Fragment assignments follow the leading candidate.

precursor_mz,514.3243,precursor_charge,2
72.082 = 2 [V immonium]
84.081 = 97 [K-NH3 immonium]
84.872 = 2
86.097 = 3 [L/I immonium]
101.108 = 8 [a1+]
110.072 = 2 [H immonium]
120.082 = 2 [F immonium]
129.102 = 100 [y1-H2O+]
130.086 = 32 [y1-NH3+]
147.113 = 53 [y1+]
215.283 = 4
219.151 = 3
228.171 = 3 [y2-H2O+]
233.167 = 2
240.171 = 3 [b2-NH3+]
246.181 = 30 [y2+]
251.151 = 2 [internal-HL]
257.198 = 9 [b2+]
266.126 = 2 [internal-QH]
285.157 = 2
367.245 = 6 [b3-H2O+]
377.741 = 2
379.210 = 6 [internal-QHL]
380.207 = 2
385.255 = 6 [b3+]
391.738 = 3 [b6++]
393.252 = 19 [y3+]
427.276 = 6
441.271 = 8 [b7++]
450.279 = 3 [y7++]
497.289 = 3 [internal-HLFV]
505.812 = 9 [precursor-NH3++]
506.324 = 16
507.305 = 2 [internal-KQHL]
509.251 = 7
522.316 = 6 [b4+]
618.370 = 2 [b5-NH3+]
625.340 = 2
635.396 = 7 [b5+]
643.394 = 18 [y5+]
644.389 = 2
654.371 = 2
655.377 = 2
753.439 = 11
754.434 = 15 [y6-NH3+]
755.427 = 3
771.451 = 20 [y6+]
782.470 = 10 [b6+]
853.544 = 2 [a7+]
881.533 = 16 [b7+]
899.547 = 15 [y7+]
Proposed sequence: KKQHLFVK
Confidence: 0.99
Modifications: none | Molecular formula: C49H82N14O10 | Calculated monoisotopic mass: 1026.6338 Da | Mass error: +0.2 ppm | Matched intensity: 88% | Bond coverage: 7 of 7 | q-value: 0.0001

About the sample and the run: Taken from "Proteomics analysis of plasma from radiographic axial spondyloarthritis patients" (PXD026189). Sample from Homo sapiens. Plasma depleted of six abundant proteins (Hu6 affinity cartridge), short SDS-PAGE migration, single band excised, trypsin digestion, label-free LC-MS/MS on Q Exactive HF. Proteins were subjected to digestion with trypsin. Recorded on Q Exactive HF.